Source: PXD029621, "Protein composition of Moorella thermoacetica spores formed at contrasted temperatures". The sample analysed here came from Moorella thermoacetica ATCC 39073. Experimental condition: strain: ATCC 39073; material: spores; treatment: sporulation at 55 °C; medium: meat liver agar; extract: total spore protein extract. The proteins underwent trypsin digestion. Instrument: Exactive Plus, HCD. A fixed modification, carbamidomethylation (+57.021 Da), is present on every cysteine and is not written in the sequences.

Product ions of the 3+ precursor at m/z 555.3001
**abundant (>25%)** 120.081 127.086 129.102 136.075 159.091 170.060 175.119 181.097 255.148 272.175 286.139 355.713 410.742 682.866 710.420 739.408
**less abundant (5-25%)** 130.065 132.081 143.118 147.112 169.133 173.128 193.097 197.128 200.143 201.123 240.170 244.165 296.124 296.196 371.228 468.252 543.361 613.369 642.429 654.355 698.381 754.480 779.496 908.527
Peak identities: 175.12 [y(1)]; 410.74 [y(6)++]; 468.25 [y(7)++]; 654.36 [y(11)++]; 682.87 [y(12)++]; 739.41 [y(13)++]; 272.18 [a(2)]; 120.08 [F immonium]; 159.09 [W immonium]
First choice: WLGGTLTN[Deamidated]FQTIRR
Probability: 0.90
Runners-up: nothing close
Modified residues: deamidation on N8; Molecular formula: C75H118N22O21; Matched intensity: 38%